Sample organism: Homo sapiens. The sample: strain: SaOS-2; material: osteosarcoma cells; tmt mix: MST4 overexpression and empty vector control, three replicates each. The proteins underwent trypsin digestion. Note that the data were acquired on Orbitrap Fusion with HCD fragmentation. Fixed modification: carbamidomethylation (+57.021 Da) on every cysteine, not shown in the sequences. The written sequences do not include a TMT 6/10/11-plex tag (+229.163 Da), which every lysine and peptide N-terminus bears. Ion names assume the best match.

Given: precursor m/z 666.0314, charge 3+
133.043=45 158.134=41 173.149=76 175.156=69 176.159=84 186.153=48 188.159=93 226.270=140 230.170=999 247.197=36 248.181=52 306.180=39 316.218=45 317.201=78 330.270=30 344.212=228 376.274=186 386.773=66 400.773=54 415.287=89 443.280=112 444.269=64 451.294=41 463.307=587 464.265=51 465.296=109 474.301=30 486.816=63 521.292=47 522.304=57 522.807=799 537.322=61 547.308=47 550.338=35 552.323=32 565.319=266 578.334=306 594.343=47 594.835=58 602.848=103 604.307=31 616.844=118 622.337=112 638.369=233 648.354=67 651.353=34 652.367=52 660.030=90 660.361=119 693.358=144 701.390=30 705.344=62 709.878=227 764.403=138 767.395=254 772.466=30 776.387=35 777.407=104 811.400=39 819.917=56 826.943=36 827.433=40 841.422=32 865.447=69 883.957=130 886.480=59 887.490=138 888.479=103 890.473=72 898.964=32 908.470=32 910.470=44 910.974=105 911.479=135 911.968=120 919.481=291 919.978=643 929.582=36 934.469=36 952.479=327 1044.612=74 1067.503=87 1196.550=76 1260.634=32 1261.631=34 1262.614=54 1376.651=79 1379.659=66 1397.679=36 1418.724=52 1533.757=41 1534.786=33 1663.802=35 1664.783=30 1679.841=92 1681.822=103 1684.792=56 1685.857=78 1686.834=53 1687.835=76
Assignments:
- 376.274: y1
- 463.307: y2
- 578.334: y3
- 693.358: y4
- 764.403: y5
- 865.447: y6
- 952.479: y7
- 1067.503: y8
- 1196.550: y9
- 777.407: y10++
- 826.943: y11++
- 344.212: b1
- 443.280: b2
- 400.773: b3++
- 929.582: b4
- 465.296: b4++
- 1044.612: b5
- 522.807: b5++
- 616.844: b7++
- 652.367: b8++
- 709.878: b9++
- 767.395: b10++
- 934.469: y7-H2O
- 316.218: a1
- 415.287: a2
- 660.030: precursor-H2O+++
- 660.361: precursor-NH3+++
- 230.170: tag ion
Candidates, best first:
1. NVKEDSTADDSK (confidence 99%)
Calculated mass: 1995.0729 Da; Share of listed intensity explained: 50%; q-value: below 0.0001; Source protein: Proliferation marker protein Ki-67 (MKI67, P46013); Position in protein: 161-172; Measured neutral mass: 1995.072 Da; Stretches of unproven order: none